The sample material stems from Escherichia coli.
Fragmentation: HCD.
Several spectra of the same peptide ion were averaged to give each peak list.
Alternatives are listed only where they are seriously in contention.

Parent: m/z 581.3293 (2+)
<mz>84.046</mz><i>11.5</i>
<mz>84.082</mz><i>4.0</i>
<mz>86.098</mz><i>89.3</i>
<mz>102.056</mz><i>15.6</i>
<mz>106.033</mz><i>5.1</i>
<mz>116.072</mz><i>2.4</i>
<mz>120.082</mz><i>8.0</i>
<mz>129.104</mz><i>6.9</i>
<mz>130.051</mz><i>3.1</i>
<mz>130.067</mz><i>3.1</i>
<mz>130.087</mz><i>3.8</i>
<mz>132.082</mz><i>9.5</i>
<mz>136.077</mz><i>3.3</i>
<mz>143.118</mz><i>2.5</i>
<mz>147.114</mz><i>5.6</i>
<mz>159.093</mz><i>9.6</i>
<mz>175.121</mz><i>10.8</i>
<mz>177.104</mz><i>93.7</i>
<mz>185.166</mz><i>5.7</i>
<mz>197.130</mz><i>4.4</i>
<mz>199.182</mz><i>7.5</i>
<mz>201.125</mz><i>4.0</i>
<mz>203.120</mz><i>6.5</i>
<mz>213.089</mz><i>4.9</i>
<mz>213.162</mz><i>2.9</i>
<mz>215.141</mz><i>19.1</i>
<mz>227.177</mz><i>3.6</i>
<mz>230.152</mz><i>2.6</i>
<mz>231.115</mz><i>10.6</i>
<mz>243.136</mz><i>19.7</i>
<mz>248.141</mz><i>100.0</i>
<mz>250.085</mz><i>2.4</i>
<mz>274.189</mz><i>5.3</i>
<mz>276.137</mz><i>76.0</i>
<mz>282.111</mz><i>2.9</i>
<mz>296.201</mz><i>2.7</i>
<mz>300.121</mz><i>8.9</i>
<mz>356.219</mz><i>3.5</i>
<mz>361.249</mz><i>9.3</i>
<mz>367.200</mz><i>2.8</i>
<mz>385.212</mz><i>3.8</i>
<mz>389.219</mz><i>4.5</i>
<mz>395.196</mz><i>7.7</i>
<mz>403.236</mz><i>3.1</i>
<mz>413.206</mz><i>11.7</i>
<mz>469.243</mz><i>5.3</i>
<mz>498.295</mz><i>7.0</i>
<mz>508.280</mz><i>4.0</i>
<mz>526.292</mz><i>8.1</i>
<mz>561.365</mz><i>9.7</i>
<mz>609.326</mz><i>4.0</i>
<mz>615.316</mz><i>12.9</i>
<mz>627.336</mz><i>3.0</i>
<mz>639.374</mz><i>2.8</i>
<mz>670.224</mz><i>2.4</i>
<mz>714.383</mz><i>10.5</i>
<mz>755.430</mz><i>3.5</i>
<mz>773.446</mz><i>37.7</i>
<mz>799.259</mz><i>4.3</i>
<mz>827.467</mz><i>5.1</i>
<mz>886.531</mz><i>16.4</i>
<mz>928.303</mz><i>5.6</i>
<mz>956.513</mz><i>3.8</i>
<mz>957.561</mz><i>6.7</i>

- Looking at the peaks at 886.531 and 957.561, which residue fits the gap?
  Subtraction gives 71.030, which matches the residue mass of alanine (A) (71.037).

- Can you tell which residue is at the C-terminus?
  Lysine [K].

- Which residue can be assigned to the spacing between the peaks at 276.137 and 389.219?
  For a gap of 113.082, the match is leucine or isoleucine (L/I), with residue mass 113.084.

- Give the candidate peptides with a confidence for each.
  * (cam)-FALPDSILTK - almost certain

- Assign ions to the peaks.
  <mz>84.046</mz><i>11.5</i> unknown
<mz>84.082</mz><i>4.0</i> K-NH3 immonium
<mz>86.098</mz><i>89.3</i> L/I immonium
<mz>102.056</mz><i>15.6</i> unknown
<mz>106.033</mz><i>5.1</i> unknown
<mz>116.072</mz><i>2.4</i> unknown
<mz>120.082</mz><i>8.0</i> F immonium
<mz>129.104</mz><i>6.9</i> y1-H2O
<mz>130.051</mz><i>3.1</i> unknown
<mz>130.067</mz><i>3.1</i> unknown
<mz>130.087</mz><i>3.8</i> y1-NH3
<mz>132.082</mz><i>9.5</i> unknown
<mz>136.077</mz><i>3.3</i> unknown
<mz>143.118</mz><i>2.5</i> unknown
<mz>147.114</mz><i>5.6</i> y1
<mz>159.093</mz><i>9.6</i> unknown
<mz>175.121</mz><i>10.8</i> unknown
<mz>177.104</mz><i>93.7</i> a1
<mz>185.166</mz><i>5.7</i> unknown
<mz>197.130</mz><i>4.4</i> int LT-H2O
<mz>199.182</mz><i>7.5</i> int IL-CO
<mz>201.125</mz><i>4.0</i> int SI
<mz>203.120</mz><i>6.5</i> unknown
<mz>213.089</mz><i>4.9</i> int PD
<mz>213.162</mz><i>2.9</i> unknown
<mz>215.141</mz><i>19.1</i> int LT
<mz>227.177</mz><i>3.6</i> int IL
<mz>230.152</mz><i>2.6</i> y2-H2O
<mz>231.115</mz><i>10.6</i> unknown
<mz>243.136</mz><i>19.7</i> unknown
<mz>248.141</mz><i>100.0</i> a2
<mz>250.085</mz><i>2.4</i> unknown
<mz>274.189</mz><i>5.3</i> unknown
<mz>276.137</mz><i>76.0</i> b2
<mz>282.111</mz><i>2.9</i> int PDS-H2O
<mz>296.201</mz><i>2.7</i> unknown
<mz>300.121</mz><i>8.9</i> int PDS
<mz>356.219</mz><i>3.5</i> unknown
<mz>361.249</mz><i>9.3</i> y3
<mz>367.200</mz><i>2.8</i> unknown
<mz>385.212</mz><i>3.8</i> unknown
<mz>389.219</mz><i>4.5</i> b3
<mz>395.196</mz><i>7.7</i> unknown
<mz>403.236</mz><i>3.1</i> unknown
<mz>413.206</mz><i>11.7</i> int LPDS
<mz>469.243</mz><i>5.3</i> unknown
<mz>498.295</mz><i>7.0</i> unknown
<mz>508.280</mz><i>4.0</i> unknown
<mz>526.292</mz><i>8.1</i> int PDSIL
<mz>561.365</mz><i>9.7</i> y5
<mz>609.326</mz><i>4.0</i> unknown
<mz>615.316</mz><i>12.9</i> unknown
<mz>627.336</mz><i>3.0</i> int PDSILT
<mz>639.374</mz><i>2.8</i> unknown
<mz>670.224</mz><i>2.4</i> unknown
<mz>714.383</mz><i>10.5</i> unknown
<mz>755.430</mz><i>3.5</i> y7-H2O
<mz>773.446</mz><i>37.7</i> y7
<mz>799.259</mz><i>4.3</i> unknown
<mz>827.467</mz><i>5.1</i> unknown
<mz>886.531</mz><i>16.4</i> y8
<mz>928.303</mz><i>5.6</i> unknown
<mz>956.513</mz><i>3.8</i> unknown
<mz>957.561</mz><i>6.7</i> y9

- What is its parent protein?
  Probable iron export ATP-binding protein FetA (fetA, P77279), residues 124 to 133.

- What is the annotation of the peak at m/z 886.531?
  Ion y8 is the peak at m/z 886.531: the last 8 residues (LPDSILTK), charge 1+.

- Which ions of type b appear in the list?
  b2 and b3.